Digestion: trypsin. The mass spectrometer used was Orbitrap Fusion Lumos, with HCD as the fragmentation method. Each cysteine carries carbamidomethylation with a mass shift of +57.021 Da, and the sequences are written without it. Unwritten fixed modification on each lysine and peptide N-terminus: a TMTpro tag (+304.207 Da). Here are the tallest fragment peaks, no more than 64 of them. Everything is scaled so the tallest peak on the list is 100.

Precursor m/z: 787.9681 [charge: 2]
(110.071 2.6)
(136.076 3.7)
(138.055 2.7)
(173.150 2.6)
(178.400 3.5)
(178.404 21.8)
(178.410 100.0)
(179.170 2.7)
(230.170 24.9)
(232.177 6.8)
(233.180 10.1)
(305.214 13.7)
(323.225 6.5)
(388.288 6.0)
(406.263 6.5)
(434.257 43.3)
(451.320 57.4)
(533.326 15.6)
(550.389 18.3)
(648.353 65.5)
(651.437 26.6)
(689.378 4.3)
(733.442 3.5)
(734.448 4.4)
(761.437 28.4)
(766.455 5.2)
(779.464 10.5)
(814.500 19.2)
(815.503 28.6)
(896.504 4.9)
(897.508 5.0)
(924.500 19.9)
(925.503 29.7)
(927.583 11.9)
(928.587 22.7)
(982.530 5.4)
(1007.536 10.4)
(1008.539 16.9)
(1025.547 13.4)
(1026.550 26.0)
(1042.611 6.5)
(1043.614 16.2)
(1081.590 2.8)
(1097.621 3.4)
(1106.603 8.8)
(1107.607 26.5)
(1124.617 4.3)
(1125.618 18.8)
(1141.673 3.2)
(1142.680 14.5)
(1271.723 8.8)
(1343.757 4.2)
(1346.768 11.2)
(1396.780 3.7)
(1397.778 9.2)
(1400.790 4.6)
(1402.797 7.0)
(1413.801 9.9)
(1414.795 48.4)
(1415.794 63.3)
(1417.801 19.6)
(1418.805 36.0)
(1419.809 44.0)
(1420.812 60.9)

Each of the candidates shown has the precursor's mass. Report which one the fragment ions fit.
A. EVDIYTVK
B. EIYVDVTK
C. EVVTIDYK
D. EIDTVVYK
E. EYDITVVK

Choice A (EVDIYTVK). Count of matched b and y ions: 14 for A, 7 for B, 7 for C, 4 for D and 6 for E.

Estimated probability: 99%
Matched peaks: 136.08 is Imm-Y, 305.21 is cleaved tag, 406.26 is a1+, 434.26 is b1+, 451.32 is y1+, 533.33 is b2+, 550.39 is y2+, 648.35 is b3+, 651.44 is y3+, 733.44 is a4+, 761.44 is b4+, 814.50 is y4+, 896.50 is a5+, 897.51 is a5+ iso1, 924.50 is b5+, 927.58 is y5+, 1007.54 is b6-H2O+, 1025.55 is b6+, 1042.61 is y6+, 1106.60 is b7-H2O+, 1124.62 is b7+, 1141.67 is y7+